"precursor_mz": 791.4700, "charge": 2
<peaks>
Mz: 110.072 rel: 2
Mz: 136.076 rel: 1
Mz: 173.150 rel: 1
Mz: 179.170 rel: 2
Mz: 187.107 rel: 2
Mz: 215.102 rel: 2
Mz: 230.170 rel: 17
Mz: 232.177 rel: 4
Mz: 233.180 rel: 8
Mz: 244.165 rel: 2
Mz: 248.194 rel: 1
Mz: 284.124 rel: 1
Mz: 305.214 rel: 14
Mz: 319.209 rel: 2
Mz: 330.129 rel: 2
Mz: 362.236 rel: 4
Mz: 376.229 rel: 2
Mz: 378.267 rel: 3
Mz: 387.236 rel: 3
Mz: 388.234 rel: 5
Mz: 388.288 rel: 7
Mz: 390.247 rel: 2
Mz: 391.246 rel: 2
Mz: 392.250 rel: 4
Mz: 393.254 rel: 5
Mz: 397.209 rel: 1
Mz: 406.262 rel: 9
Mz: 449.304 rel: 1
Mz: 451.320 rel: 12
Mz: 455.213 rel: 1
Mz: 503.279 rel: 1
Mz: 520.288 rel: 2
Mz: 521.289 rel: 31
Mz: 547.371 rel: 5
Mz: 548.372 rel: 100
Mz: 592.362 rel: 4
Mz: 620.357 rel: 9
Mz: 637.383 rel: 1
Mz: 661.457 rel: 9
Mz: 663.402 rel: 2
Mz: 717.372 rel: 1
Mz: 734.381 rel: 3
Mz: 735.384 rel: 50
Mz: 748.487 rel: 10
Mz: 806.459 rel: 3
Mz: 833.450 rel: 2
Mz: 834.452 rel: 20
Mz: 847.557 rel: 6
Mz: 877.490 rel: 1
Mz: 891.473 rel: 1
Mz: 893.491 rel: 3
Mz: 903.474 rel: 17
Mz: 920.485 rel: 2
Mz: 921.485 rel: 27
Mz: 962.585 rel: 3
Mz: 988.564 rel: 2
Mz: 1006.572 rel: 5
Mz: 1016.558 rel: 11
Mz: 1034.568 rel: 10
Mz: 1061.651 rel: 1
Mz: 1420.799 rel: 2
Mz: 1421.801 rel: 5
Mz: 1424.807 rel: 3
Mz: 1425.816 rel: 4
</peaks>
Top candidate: (tmtpro)-TDVDVSLPK(tmtpro)
ID confidence: 99%
Theoretical neutral mass: 1580.9271 Da | Intensity explained: 77% | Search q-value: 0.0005 | Protein's organism: Homo sapiens | Measured neutral mass: 1580.925 Da | Order not fixed by the main ion series: none
Fragment matches: 451.320 = y1 +K(tmtpro) | 548.372 = y2 +P | 661.457 = y3 +L | 748.487 = y4 +S | 847.557 = y5 +V | 962.585 = y6 +D | 1061.651 = y7 +V | 406.262 = b1 +(tmtpro)-T | 521.289 = b2 +D | 620.357 = b3 +V | 735.384 = b4 +D | 834.452 = b5 +V | 921.485 = b6 +S | 1034.568 = b7 +L | 503.279 = b2-H2O | 717.372 = b4-H2O | 903.474 = b6-H2O | 1016.558 = b7-H2O | 378.267 = a1 | 592.362 = a3 | 806.459 = a5 | 893.491 = a6 | 1006.572 = a7 | 187.107 = internal VS | 215.102 = internal DV | 330.129 = internal DVD | 305.214 = whole tag

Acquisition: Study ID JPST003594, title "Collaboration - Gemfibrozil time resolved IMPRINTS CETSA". The sample was sourced from Homo sapiens. PC3 cells treated with gemfibrozil or DMSO, heat-challenged at several temperatures, soluble proteins digested, TMT16 labelled and pooled per temperature, fractionated offline, analysed on a Q Exactive. The sample: strain: PC3; fraction: 8. Digest: trypsin. Measured on Q Exactive (HCD).